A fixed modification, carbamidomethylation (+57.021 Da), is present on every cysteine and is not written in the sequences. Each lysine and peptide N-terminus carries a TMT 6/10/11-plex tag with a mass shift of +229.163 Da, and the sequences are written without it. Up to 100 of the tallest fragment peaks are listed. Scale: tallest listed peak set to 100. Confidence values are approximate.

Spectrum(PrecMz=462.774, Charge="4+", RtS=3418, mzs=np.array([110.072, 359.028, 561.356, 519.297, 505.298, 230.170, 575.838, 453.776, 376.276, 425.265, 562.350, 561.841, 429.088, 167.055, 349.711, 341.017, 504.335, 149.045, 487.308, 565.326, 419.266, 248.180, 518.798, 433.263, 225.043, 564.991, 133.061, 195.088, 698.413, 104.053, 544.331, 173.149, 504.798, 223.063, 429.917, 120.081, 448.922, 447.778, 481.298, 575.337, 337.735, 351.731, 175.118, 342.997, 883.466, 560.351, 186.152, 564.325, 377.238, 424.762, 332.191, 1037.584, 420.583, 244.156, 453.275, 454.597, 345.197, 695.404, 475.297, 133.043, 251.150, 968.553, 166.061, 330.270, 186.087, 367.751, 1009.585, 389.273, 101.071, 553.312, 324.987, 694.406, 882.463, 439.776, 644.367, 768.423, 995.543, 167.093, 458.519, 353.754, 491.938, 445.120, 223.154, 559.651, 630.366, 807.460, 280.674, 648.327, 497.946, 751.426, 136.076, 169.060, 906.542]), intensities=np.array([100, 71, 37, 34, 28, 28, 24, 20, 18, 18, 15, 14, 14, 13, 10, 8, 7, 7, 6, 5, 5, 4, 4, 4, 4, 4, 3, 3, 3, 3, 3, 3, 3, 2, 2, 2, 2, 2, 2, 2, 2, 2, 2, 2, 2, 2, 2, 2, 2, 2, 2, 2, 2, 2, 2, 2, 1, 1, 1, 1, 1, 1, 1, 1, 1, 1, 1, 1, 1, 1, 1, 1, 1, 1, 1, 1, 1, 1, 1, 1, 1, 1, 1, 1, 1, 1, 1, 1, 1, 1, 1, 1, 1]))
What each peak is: 376.276: y1 | 504.335: y2 | 561.356: y3 | 698.413: y4 | 349.711: y4++ | 377.238: b1 | 367.751: b2++ | 425.265: b3++ | 906.542: b4 | 453.776: b4++ | 1037.584: b5 | 519.297: b5++ | 575.838: b6++ | 644.367: b7++ | 429.917: b7+++ | 448.922: b8+++ | 487.308: y2-NH3 | 244.156: y2-NH3++ | 544.331: y3-NH3 | 1009.585: a5 | 458.519: prec-NH3++++ | 167.093: int(HG-CO) | 186.087: int(GQ) | 195.088: int(HG) | 223.154: int(LH-CO) | 251.150: int(LH) | 101.071: imm Q | 104.053: imm M | 110.072: imm H | 120.081: imm F | 230.170: intact tag
Best match: FKDGMLHGQK
ID confidence: almost certain
Share of listed intensity explained: 55%
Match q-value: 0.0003
Neutral mass: 1847.067 Da

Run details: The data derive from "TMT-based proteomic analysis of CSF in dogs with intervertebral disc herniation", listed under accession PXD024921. Sample from Canis lupus familiaris. The sample: material: cerebrospinal fluid; multiplexed groups: intervertebral disc herniation and healthy control, with pooled internal standard. The protein sample was treated with trypsin for digestion. Instrument = Q Exactive Plus.